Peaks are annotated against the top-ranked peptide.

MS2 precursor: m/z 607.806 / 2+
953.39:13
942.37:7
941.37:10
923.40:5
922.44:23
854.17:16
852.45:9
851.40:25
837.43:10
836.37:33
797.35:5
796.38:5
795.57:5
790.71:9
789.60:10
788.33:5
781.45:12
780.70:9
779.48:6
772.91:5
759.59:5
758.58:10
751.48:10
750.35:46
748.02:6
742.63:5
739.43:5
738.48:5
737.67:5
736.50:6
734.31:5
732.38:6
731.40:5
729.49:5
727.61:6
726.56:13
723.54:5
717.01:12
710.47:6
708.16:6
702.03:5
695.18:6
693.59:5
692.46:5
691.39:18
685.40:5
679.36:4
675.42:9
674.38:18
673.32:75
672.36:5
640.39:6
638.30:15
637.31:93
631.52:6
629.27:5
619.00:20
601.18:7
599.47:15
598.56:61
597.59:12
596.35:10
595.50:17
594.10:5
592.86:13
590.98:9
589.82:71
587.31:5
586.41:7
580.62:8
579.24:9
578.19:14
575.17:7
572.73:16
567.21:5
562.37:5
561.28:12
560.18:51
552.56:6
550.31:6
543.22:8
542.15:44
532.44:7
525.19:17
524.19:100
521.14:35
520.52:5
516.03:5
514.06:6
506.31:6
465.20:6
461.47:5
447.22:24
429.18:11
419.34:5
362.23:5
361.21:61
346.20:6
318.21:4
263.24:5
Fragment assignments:
- y3, 361.21
- y4, 524.19
- y5, 637.31
- y6, 750.35
- y7, 851.40
- y8, 922.44
- b4, 465.20
- b5, 578.19
- b6, 691.39
- y6-H2O, 732.38
- b4-H2O, 447.22
- b5-H2O, 560.18
- b6-H2O, 673.32
- b7-H2O, 836.37
- prec-H2O²⁺, 598.56
- y3 iso1, 362.23
- y4 iso1, 525.19
- b5-H2O iso1, 561.28
- y5 iso1, 638.30
- b6-H2O iso1, 674.38
- b6 iso1, 692.46
- y6 iso1, 751.48
- b7-H2O iso1, 837.43
- y7 iso1, 852.45
- y8 iso1, 923.40
Putative peptide: EYATLLYGER
Conf.: 0.99
PTMs: none | Chemical formula: C55H83N13O18 | Theoretical neutral mass: 1213.5979 Da | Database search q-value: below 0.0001 | Residues the ladder does not order: E1-Y2, G8-R10

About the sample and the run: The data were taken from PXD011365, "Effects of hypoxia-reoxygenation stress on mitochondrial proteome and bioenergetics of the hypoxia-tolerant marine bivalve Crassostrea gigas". Taxon: Magallana gigas. Sample conditions: material: gill mitochondria; extract: phosphoprotein-enriched mitochondrial proteins. Digestion enzyme: trypsin. Fragment m/z values are accurate only to about 0.5.